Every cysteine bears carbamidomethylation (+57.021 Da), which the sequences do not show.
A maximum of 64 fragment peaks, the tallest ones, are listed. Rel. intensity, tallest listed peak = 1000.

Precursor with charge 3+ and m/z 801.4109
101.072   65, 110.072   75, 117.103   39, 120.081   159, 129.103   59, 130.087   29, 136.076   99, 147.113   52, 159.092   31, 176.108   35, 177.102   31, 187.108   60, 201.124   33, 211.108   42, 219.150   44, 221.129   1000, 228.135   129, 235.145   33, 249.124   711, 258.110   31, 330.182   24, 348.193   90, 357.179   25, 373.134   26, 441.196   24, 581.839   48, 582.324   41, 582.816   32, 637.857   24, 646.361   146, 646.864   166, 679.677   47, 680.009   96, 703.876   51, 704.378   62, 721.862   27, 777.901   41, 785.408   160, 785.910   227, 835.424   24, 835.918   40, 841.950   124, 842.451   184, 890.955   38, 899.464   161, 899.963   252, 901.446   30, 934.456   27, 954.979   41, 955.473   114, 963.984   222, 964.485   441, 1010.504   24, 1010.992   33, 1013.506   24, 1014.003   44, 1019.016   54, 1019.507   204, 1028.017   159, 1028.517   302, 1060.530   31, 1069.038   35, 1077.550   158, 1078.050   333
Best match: TFVQEDIYDEFVERSVARAK - almost certain
Modified residues: none; Calculated monoisotopic mass: 2401.1914 Da; Precursor mass error: +8.1 ppm; Protein match: Aldehyde dehydrogenase, mitochondrial (ALDH2, P05091); Precursor neutral mass: 2401.211 Da
What each peak is: [(147.113, "y1"), (581.839, "y10^2+"), (646.361, "y11^2+"), (703.876, "y12^2+"), (785.408, "y13^2+"), (841.950, "y14^2+"), (899.464, "y15^2+"), (963.984, "y16^2+"), (1028.017, "y17^2+"), (1077.550, "y18^2+"), (249.124, "b2"), (348.193, "b3"), (129.103, "y1-H2O"), (130.087, "y1-NH3"), (201.124, "y2-NH3"), (890.955, "y15-NH3^2+"), (954.979, "y16-H2O^2+"), (955.473, "y16-NH3^2+"), (1019.016, "y17-H2O^2+"), (1019.507, "y17-NH3^2+"), (1069.038, "y18-NH3^2+"), (330.182, "b3-H2O"), (221.129, "a2"), (187.108, "internal-SV"), (228.135, "internal-VQ"), (258.110, "internal-QE"), (357.179, "internal-VQE"), (373.134, "internal-QED"), (101.072, "imm. Q"), (120.081, "imm. F"), (136.076, "imm. Y"), (646.864, "y11^2+ 13C"), (704.378, "y12^2+ 13C"), (785.910, "y13^2+ 13C"), (842.451, "y14^2+ 13C"), (899.963, "y15^2+ 13C"), (964.485, "y16^2+ 13C"), (1028.517, "y17^2+ 13C"), (1078.050, "y18^2+ 13C")]

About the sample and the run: Sample species: Homo sapiens. Proteins analysed by LC-MS/MS on a Q Exactive. enzyme=trypsin. The fragments were produced by HCD.